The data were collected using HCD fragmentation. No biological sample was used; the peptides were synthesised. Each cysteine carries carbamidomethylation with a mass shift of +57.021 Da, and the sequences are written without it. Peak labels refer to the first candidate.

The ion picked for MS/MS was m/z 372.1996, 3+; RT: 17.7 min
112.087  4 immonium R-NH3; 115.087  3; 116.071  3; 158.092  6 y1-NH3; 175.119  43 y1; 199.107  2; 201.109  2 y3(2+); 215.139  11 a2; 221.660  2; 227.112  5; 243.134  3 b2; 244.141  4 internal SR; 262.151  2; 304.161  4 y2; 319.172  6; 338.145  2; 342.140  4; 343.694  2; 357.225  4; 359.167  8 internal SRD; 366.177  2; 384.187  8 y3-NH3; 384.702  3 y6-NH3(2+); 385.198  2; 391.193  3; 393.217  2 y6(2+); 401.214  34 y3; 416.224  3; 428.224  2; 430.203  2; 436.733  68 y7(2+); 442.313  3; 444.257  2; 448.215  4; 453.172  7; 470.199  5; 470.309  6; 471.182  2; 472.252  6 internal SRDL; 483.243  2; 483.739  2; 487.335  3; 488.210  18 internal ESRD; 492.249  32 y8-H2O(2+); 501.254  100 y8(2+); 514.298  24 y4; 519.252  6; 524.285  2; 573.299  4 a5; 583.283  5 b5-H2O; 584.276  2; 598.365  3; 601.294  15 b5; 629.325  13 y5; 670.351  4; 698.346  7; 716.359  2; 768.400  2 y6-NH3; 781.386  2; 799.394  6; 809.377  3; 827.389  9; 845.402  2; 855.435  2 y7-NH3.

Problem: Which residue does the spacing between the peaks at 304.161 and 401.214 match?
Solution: Difference 97.053, in line with proline (P) (residue mass 97.053).

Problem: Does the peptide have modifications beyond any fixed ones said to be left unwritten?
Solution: No, there is none to report.

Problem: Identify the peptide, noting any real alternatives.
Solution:
#1 IESRDLPER - 99%

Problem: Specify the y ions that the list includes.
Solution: y1, y2, y3, y4, y5, y6, y7 and y8.

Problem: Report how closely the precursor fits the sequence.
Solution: A theoretical m/z of 372.1999 puts the error at -0.8 ppm.

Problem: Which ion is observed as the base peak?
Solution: The peak at m/z 501.254 is the ion y8(2+), which here means the last 8 residues (ESRDLPER), charge 2+.

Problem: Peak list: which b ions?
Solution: b2 and b5.